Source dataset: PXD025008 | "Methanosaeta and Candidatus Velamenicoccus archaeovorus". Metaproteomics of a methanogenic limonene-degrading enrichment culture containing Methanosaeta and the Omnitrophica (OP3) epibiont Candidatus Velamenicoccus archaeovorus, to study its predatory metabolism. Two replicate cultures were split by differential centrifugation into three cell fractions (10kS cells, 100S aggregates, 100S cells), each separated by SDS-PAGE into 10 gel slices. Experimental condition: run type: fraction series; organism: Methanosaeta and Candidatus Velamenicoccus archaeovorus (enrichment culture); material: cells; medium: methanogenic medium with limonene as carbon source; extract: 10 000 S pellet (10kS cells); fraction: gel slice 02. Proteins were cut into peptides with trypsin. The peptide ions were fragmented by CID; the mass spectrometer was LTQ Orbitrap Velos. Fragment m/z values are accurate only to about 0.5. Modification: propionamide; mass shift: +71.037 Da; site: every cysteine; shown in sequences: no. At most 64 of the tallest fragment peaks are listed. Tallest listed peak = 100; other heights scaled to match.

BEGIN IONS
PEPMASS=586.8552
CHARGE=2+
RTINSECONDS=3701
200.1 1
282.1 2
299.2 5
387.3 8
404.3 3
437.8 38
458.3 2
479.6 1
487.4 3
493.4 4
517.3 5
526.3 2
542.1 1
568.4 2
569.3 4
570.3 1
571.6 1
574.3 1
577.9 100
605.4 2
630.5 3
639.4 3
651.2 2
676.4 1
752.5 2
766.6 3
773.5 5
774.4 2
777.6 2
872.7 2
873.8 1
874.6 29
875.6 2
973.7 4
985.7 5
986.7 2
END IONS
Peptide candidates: {"QAVPFLLSGLK": "99%"}
Modified residues: none | Calculated monoisotopic mass: 1171.6965 Da | Precursor mass error: -0.6 ppm | Intensity explained: 81% | Backbone bonds with an ion: 5 of 10
Annotation:
299.2  b3
387.3  y4-NH3
404.3  y4
437.8  y8^2
487.4  y9^2
517.3  y5
526.3  b5-NH3
577.9  p-H2O^2
630.5  y6
639.4  b6-NH3
874.6  y8
875.6  y8 iso1
973.7  y9